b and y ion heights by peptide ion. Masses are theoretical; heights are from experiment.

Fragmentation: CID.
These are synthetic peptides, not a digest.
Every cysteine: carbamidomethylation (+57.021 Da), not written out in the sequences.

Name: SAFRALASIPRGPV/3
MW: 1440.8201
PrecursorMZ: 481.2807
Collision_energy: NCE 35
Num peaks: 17
263.161 12 y5^2+
319.703 1 y6^2+
323.687 1 b6^2+
359.206 4 b7^2+
402.722 7 b8^2+
459.264 58 b9^2+
462.246 1 b4
525.314 100 y5
614.352 2 b12^2+
638.398 2 y6
642.383 5 y12^2+
646.367 2 b6
717.404 4 b7
725.430 3 y7
796.468 1 y8
804.436 10 b8
917.520 4 b9

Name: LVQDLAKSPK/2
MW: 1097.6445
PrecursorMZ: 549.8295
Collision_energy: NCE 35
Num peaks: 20
213.160 19 b2
244.166 26 y2
331.198 60 y3
341.218 9 b3
428.250 3 b8^2+
443.753 76 y8^2+
456.245 17 b4
459.293 15 y4
476.777 2 b9^2+
493.287 53 y9^2+
530.330 35 y5
569.329 10 b5
640.366 28 b6
643.414 30 y6
758.441 56 y7
768.461 11 b7
855.493 24 b8
886.499 100 y8
952.546 3 b9
985.568 2 y9

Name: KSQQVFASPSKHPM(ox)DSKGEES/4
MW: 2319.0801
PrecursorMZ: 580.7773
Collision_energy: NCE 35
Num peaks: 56
216.134 2 b2
235.092 1 y2
286.164 2 b5^2+
344.193 3 b3
359.698 5 b6^2+
364.135 3 y3
378.157 1 y10^3+
395.216 4 b7^2+
420.856 1 y11^3+
421.157 2 y4
438.732 5 b8^2+
442.570 1 b12^3+
449.677 2 y8^2+
449.866 2 y12^3+
472.251 9 b4
474.921 1 b13^3+
482.217 37 y13^3+
487.259 5 b9^2+
498.203 94 y9^2+
511.228 25 y14^3+
523.933 3 b14^3+
530.775 4 b10^2+
534.907 9 y15^3+
549.251 5 y5
562.275 17 b15^3+
566.732 8 y10^2+
571.320 37 b5
583.930 2 y16^3+
591.286 2 b16^3+
616.953 4 y17^3+
630.780 3 y11^2+
633.984 3 b17^3+
636.284 7 y6
652.991 4 b18^3+
659.639 4 y18^3+
663.352 16 b12^2+
674.296 6 y12^2+
696.006 5 b19^3+
702.325 6 y19^3+
711.878 2 b13^2+
718.388 14 b6
722.822 100 y13^2+
731.336 28 y20^3+
739.020 16 b20^3+
751.310 5 y7
766.338 52 y14^2+
785.396 1 b14^2+
789.425 16 b7
801.857 53 y15^2+
842.909 2 b15^2+
875.391 20 y16^2+
876.457 14 b8
898.346 1 y8
924.925 1 y17^2+
995.399 4 y9
1132.458 2 y10

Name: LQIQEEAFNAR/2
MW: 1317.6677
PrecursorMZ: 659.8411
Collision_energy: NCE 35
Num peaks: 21
242.150 43 b2
246.156 5 y2
354.177 2 y6^2+
355.234 16 b3
360.199 17 y3
482.728 4 y8^2+
483.293 10 b4
507.267 32 y4
539.270 24 y9^2+
578.305 30 y5
603.299 8 y10^2+
612.335 14 b5
707.347 33 y6
741.378 9 b6
812.415 12 b7
836.390 55 y7
959.483 10 b8
964.448 64 y8
1073.526 3 b9
1077.532 100 y9
1144.563 4 b10

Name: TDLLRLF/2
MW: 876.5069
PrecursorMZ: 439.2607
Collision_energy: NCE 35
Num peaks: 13
166.086 20 y1
217.082 51 b2
279.170 11 y2
330.166 36 b3
331.223 15 y5^2+
356.721 7 b6^2+
388.737 1 y6^2+
435.271 21 y3
548.355 56 y4
599.351 10 b5
661.440 100 y5
712.435 25 b6
776.466 5 y6

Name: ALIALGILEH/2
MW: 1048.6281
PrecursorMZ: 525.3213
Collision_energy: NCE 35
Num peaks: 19
185.128 11 b2
285.119 8 y2
298.213 16 b3
341.200 11 y6^2+
369.250 26 b4
376.719 1 y7^2+
398.203 18 y3
433.261 32 y8^2+
482.334 87 b5
489.803 7 y9^2+
511.287 23 y4
539.355 11 b6
568.309 100 y5
652.439 20 b7
681.393 31 y6
752.430 35 y7
765.523 13 b8
865.514 30 y8
894.566 3 b9